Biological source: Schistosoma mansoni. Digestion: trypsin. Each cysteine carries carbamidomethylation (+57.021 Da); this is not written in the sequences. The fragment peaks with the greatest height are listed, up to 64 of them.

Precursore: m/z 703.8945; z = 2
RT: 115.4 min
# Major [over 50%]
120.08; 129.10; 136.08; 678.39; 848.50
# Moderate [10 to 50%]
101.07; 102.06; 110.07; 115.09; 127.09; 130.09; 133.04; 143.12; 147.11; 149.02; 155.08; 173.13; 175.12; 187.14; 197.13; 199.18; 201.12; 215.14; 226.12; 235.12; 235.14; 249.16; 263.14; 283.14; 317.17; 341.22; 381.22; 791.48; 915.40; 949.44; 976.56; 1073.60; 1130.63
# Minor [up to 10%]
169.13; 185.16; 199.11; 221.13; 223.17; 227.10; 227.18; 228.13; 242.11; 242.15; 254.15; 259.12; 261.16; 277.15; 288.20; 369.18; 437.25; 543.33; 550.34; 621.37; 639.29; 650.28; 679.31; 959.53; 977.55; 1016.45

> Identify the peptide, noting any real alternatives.
IYGPQGIGALYVR [0.99]

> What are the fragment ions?
immonium Q = 101.07, immonium Y = 136.08, y1 = 175.12, internal-GIG = 228.13, internal-IGA = 242.15, a2 = 249.16, b2 = 277.15, internal-GPQ = 283.14, y3 = 437.25, y4 = 550.34, y5 = 621.37, y6 = 678.39, y7 = 791.48, y8 = 848.50, y9-NH3 = 959.53, y9 = 976.56, y10 = 1073.60, y11 = 1130.63

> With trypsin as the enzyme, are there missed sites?
The peptide contains none.